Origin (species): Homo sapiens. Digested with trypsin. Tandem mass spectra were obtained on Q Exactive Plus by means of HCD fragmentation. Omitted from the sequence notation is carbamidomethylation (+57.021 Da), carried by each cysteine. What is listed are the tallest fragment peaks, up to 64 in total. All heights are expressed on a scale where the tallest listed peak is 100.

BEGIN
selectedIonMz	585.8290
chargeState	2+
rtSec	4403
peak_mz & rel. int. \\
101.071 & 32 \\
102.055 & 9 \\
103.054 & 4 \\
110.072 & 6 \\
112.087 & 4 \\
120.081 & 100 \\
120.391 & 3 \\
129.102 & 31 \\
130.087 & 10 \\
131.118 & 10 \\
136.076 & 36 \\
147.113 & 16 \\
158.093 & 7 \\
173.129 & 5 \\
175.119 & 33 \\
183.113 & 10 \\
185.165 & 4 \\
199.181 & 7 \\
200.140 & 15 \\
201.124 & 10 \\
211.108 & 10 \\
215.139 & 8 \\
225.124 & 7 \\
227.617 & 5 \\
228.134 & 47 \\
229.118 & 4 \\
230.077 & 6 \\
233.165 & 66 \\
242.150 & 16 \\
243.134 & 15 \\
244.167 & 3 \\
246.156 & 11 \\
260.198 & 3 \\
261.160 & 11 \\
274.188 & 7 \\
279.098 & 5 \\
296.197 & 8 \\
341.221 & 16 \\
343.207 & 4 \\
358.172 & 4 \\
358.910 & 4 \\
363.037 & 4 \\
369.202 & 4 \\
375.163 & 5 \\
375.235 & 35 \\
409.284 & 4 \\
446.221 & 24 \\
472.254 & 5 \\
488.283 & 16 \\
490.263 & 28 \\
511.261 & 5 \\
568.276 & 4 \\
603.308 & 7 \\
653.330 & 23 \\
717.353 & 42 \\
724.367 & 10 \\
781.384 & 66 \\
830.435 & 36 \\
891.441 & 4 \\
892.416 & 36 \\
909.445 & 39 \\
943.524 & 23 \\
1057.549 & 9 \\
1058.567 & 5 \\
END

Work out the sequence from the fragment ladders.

For the precursor at m/z 585.8290 in charge state 2+, the neutral mass is 1169.643 Da.

y ladder as read from the C-terminus, with water plus a proton (19.018) as the base:
y1 175.119: +156.101 = R
y2 246.156: +71.037 = A
y4 488.283: +242.127 = a gap consistent with E + L/I, or K + N
y5 603.308: +115.025 = D
y6 717.353: +114.045 = N
y7 830.435: +113.082 = L/I
y8 943.524: +113.089 = L/I
What is left from the last y ion to MH+: 227.13 = a gap consistent with A + R, or L/I + N, or Q + V

b series | from N-terminus | start H+ (1.007):
b2 228.134: +227.127 = a gap consistent with A + R, or L/I + N, or Q + V
b3 341.221: +113.087 = L/I

What the steps support is <gap 227.127>LLND<gap 242.127>AR; they leave the rest open. Leu and Ile weigh the same, so both are written L.

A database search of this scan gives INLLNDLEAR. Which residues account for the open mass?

227.127 = IN (calculated 227.127)
242.127 = LE (calculated 242.127)
Total: 1169.640 Da calculated, 1169.643 Da from the precursor.

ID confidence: very high
Fragment annotation:
y1 175.119
y2 246.156
y4 488.283
y5 603.308
y6 717.353
y7 830.435
y8 943.524
b2 228.134
b3 341.221
y1-NH3 158.093
y3-NH3 358.172
b2-NH3 211.108
a2 200.140
imm(E) 102.055
imm(R-NH3) 112.087